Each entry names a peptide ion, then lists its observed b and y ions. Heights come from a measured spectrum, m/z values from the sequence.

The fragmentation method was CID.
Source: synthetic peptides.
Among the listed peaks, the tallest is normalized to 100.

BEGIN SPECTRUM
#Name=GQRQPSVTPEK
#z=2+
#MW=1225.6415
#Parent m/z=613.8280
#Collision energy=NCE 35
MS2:
• 276.155	4 = y2
• 342.188	6 = b3
• 373.208	66 = y3
• 427.728	1 = b8(2+)
• 470.247	11 = b4
• 474.256	26 = y4
• 476.254	3 = b9(2+)
• 521.288	3 = y9(2+)
• 540.775	3 = b10(2+)
• 567.300	3 = b5
• 573.324	3 = y5
• 585.317	2 = y10(2+)
• 654.332	4 = b6
• 660.356	2 = y6
• 753.400	34 = b7
• 757.409	16 = y7
• 854.448	100 = b8
• 885.468	3 = y8
• 1041.569	1 = y9
• 1080.543	18 = b10
END SPECTRUM

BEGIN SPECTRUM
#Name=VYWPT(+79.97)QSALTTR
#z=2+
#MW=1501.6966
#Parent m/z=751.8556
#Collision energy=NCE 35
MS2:
• 263.139	5 = b2
• 276.167	8 = y2
• 324.687	3 = y6(2+)
• 377.214	10 = y3
• 449.218	27 = b3
• 479.224	16 = y8(2+)
• 490.298	11 = y4
• 527.750	11 = y9(2+)
• 546.271	14 = b4
• 561.336	4 = y5
• 620.790	100 = y10(2+)
• 648.367	23 = y6
• 727.285	5 = b5
• 776.426	7 = y7
• 855.344	4 = b6
• 942.376	4 = b7
• 957.440	13 = y8
• 1013.413	6 = b8
• 1054.493	55 = y9
• 1126.497	2 = b9
• 1227.545	6 = b10
• 1240.572	4 = y10
• 1328.592	4 = b11
END SPECTRUM

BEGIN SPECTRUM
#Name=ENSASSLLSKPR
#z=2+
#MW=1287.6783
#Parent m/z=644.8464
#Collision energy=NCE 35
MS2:
• 244.093	5 = b2
• 272.172	55 = y2
• 331.125	9 = b3
• 357.237	9 = y6(2+)
• 400.267	36 = y3
• 402.162	5 = b4
• 444.269	18 = y8(2+)
• 479.788	32 = y9(2+)
• 487.299	95 = y4
• 489.194	5 = b5
• 523.304	73 = y10(2+)
• 557.791	14 = b11(2+)
• 576.226	9 = b6
• 580.325	86 = y11(2+)
• 600.383	100 = y5
• 689.310	14 = b7
• 713.467	45 = y6
• 800.499	50 = y7
• 802.394	14 = b8
• 887.531	68 = y8
• 889.426	14 = b9
• 958.568	23 = y9
• 1017.521	9 = b10
• 1045.600	27 = y10
• 1114.574	14 = b11
• 1159.643	14 = y11
END SPECTRUM

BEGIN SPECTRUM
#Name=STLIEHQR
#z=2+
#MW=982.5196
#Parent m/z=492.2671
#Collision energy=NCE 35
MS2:
• 175.119	6 = y1
• 189.087	7 = b2
• 285.143	6 = y4(2+)
• 302.171	19 = b3
• 303.178	24 = y2
• 341.685	13 = y5(2+)
• 398.227	73 = y6(2+)
• 405.211	1 = b7(2+)
• 415.255	12 = b4
• 440.236	44 = y3
• 448.751	15 = y7(2+)
• 544.298	5 = b5
• 569.279	100 = y4
• 681.357	13 = b6
• 682.363	77 = y5
• 795.447	26 = y6
• 809.415	10 = b7
END SPECTRUM

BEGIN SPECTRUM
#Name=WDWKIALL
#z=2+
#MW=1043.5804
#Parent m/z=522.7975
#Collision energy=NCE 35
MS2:
• 245.186	30 = y2
• 279.205	2 = y5(2+)
• 302.114	33 = b2
• 316.223	6 = y3
• 372.244	2 = y6(2+)
• 400.708	11 = b6(2+)
• 429.307	9 = y4
• 457.250	100 = b7(2+)
• 488.193	11 = b3
• 557.402	20 = y5
• 616.288	6 = b4
• 729.372	7 = b5
• 743.481	69 = y6
• 800.409	35 = b6
• 858.508	13 = y7
• 913.493	54 = b7
END SPECTRUM

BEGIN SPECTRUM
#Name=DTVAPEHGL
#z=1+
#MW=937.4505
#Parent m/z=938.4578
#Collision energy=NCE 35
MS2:
• 326.182	23 = y3
• 387.187	2 = b4
• 455.225	2 = y4
• 552.278	100 = y5
• 613.283	1 = b6
• 623.315	39 = y6
• 722.383	25 = y7
• 750.342	47 = b7
• 807.363	24 = b8
• 823.431	33 = y8
END SPECTRUM

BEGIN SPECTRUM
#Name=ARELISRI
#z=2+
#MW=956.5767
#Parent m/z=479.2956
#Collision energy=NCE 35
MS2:
• 228.146	12 = b2
• 357.188	25 = b3
• 375.235	25 = y3
• 413.748	88 = b7(2+)
• 470.272	100 = b4
• 488.319	25 = y4
• 583.356	50 = b5
• 601.403	25 = y5
• 670.388	12 = b6
• 730.446	50 = y6
END SPECTRUM

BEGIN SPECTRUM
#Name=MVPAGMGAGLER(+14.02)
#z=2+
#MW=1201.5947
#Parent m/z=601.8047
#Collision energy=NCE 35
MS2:
• 231.116	2 = b2
• 486.750	100 = y10(2+)
• 488.283	3 = y4
• 536.284	1 = y11(2+)
• 559.320	2 = y5
• 587.268	3 = b6
• 616.341	3 = y6
• 715.327	2 = b8
• 747.382	1 = y7
• 804.403	2 = y8
• 972.493	9 = y10
END SPECTRUM

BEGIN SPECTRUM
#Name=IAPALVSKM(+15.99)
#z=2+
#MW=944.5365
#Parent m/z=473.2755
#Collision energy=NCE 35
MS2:
• 166.053	2 = y1
• 185.128	3 = b2
• 294.148	1 = y2
• 381.180	100 = y3
• 416.733	1 = y8(2+)
• 466.302	3 = b5
• 480.249	3 = y4
• 565.371	3 = b6
• 593.333	3 = y5
• 761.423	11 = y7
• 780.498	6 = b8
END SPECTRUM

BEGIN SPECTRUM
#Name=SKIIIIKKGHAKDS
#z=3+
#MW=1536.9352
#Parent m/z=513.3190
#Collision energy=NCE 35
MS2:
• 216.134	15 = b2
• 221.077	2 = y2
• 279.138	2 = y5(2+)
• 307.648	2 = y6(2+)
• 329.218	14 = b3
• 349.172	2 = y3
• 371.696	7 = y7(2+)
• 420.209	3 = y4
• 435.743	7 = y8(2+)
• 442.302	8 = b4
• 462.834	3 = b8(2+)
• 491.345	22 = b9(2+)
• 492.285	11 = y9(2+)
• 548.827	24 = y10(2+)
• 555.386	6 = b5
• 557.268	2 = y5
• 559.874	3 = b10(2+)
• 595.393	2 = b11(2+)
• 605.369	83 = y11(2+)
• 614.289	7 = y6
• 659.440	19 = b12(2+)
• 661.911	100 = y12(2+)
• 668.471	5 = b6
• 716.954	4 = b13(2+)
• 725.959	3 = y13(2+)
• 742.384	5 = y7
• 796.565	3 = b7
• 870.479	2 = y8
• 983.563	2 = y9
• 1096.647	1 = y10
END SPECTRUM

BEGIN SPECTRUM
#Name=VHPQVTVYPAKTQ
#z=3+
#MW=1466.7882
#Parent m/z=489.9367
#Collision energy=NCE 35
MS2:
• 272.658	31 = y5(2+)
• 331.685	4 = b6(2+)
• 354.190	39 = y6(2+)
• 376.219	2 = y3
• 381.219	22 = b7(2+)
• 403.724	3 = y7(2+)
• 447.256	6 = y4
• 454.248	11 = y8(2+)
• 462.246	73 = b4
• 511.277	2 = b9(2+)
• 544.309	100 = y5
• 546.795	1 = b10(2+)
• 561.314	2 = b5
• 616.338	3 = y11(2+)
• 662.362	6 = b6
• 707.372	24 = y6
• 761.430	36 = b7
• 806.441	2 = y7
• 924.494	12 = b8
END SPECTRUM

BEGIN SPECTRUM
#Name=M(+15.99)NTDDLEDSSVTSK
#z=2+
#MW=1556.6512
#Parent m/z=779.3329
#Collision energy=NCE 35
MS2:
• 234.145	6 = y2
• 262.086	26 = b2
• 335.193	43 = y3
• 363.133	11 = b3
• 426.701	2 = y8(2+)
• 434.261	32 = y4
• 478.160	13 = b4
• 521.293	22 = y5
• 540.756	1 = y10(2+)
• 593.187	24 = b5
• 598.270	2 = y11(2+)
• 608.325	57 = y6
• 648.794	4 = y12(2+)
• 706.271	25 = b6
• 723.352	100 = y7
• 835.314	29 = b7
• 852.395	96 = y8
• 950.341	27 = b8
• 965.479	51 = y9
• 1037.373	10 = b9
• 1080.505	41 = y10
• 1124.405	13 = b10
• 1195.532	60 = y11
• 1223.473	17 = b11
• 1296.580	45 = y12
• 1324.521	9 = b12
• 1410.623	9 = y13
• 1411.553	9 = b13
END SPECTRUM

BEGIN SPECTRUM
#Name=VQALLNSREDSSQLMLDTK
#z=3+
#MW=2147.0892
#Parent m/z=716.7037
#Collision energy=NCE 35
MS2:
• 228.134	5 = b2
• 248.160	3 = y2
• 299.171	5 = b3
• 363.187	1 = y3
• 412.255	4 = b4
• 424.731	1 = y7(2+)
• 441.761	1 = b8(2+)
• 476.271	4 = y4
• 525.340	2 = b5
• 563.796	3 = b10(2+)
• 607.312	6 = y5
• 633.798	1 = y11(2+)
• 639.382	2 = b6
• 650.828	2 = b12(2+)
• 755.364	3 = y13(2+)
• 771.400	5 = b14(2+)
• 812.386	13 = y14(2+)
• 836.920	4 = b15(2+)
• 848.455	1 = y7
• 868.928	20 = y15(2+)
• 893.462	4 = b16(2+)
• 925.470	20 = y16(2+)
• 950.975	6 = b17(2+)
• 960.988	100 = y17(2+)
• 1001.499	2 = b18(2+)
• 1022.519	2 = y9
• 1025.018	2 = y18(2+)
END SPECTRUM

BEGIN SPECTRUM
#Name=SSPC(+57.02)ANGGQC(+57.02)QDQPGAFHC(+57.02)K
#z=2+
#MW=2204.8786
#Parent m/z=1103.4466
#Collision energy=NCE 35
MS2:
• 444.202	7 = y3
• 503.192	1 = b5
• 591.271	10 = y4
• 594.267	2 = y10(2+)
• 617.235	1 = b6
• 662.308	6 = y5
• 719.329	9 = y6
• 766.822	2 = y13(2+)
• 816.382	67 = y7
• 852.354	5 = y15(2+)
• 859.336	2 = b9
• 887.873	3 = y16(2+)
• 944.441	25 = y8
• 950.378	3 = b18(2+)
• 1016.415	100 = y18(2+)
• 1019.367	2 = b10
• 1030.394	4 = b19(2+)
• 1059.468	16 = y9
• 1187.526	7 = y10
• 1262.453	31 = b12
• 1347.557	15 = y11
• 1390.511	15 = b13
• 1532.637	3 = y13
• 1589.658	17 = y14
• 1615.622	3 = b16
• 1703.701	2 = y15
• 1762.691	3 = b17
• 1774.738	1 = y16
• 1899.750	3 = b18
END SPECTRUM